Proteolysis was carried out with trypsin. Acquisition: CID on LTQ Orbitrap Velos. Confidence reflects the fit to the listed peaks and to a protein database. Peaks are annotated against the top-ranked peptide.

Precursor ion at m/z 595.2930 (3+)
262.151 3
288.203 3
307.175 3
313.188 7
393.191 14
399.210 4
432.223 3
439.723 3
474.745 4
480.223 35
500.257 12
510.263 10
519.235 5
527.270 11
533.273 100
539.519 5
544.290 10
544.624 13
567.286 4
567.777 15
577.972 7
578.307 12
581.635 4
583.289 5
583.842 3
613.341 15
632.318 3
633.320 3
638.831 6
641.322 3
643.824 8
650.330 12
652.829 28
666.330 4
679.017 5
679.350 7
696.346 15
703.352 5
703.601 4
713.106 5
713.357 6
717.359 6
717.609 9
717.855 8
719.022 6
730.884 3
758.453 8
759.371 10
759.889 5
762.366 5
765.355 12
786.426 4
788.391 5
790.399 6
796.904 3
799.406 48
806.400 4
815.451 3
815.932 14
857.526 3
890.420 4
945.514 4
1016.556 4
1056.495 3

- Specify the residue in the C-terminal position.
  The residue is arginine (R).

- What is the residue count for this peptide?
  16 residues in total.

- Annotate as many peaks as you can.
  y(2)	262.151
y(3)	393.191
y(4)	480.223
y(6)	650.330
y(7)	765.355
y(8)²⁺	439.723
y(14)²⁺	799.406
y(14)³⁺	533.273
b(7)	759.371
b(9)²⁺	510.263
b(10)²⁺	567.777
b(12)²⁺	652.829
b(13)²⁺	696.346
y(6)-H2O	632.318
y(14)-H2O²⁺	790.399
b(12)-H2O²⁺	643.824
PSK internal	313.188

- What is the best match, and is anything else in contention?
  1. GEPSKPYFIDGISMSR [0.99]